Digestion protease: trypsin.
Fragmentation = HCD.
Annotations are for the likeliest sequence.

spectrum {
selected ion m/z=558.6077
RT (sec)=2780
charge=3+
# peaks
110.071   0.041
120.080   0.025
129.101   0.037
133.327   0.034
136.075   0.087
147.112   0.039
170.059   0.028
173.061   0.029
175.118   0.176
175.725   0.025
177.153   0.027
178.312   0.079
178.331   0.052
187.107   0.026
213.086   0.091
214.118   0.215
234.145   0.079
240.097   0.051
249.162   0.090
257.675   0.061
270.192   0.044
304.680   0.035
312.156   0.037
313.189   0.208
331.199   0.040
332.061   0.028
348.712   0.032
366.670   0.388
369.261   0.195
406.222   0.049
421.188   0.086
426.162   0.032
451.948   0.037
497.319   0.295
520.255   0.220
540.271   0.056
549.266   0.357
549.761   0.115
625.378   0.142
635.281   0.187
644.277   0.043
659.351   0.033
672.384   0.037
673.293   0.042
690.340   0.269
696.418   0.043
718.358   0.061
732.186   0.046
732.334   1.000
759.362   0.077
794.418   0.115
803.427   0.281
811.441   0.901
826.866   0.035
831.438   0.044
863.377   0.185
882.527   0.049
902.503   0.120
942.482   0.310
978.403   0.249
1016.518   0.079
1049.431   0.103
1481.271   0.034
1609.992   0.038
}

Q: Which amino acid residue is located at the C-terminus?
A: Arginine, written R.

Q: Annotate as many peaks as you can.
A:
175.118,y1
421.188,y3
520.255,y4
635.281,y5
732.334,y6
366.670,y6^2
863.377,y7
978.403,y8
1049.431,y9
759.362,y13^2
270.192,b2
369.261,b3
497.319,b4
249.162,b4^2
625.378,b5
313.189,b5^2
696.418,b6
348.712,b6^2
811.441,b7
406.222,b7^2
942.482,b8
644.277,y11-18^2
304.680,b5-17^2
794.418,b7-17
213.086,int. PD
312.156,int. PDV

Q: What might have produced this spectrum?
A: RIVQQADMPDVMDR, probability 99%

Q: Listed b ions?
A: b2, b3, b4, b5, b6, b7 and b8.

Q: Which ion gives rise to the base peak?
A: The peak at m/z 732.334 is y6: the last 6 residues (PDVMDR), charge 1+.

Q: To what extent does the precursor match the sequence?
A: Error in ppm: -0.7 (calculated m/z 558.6081).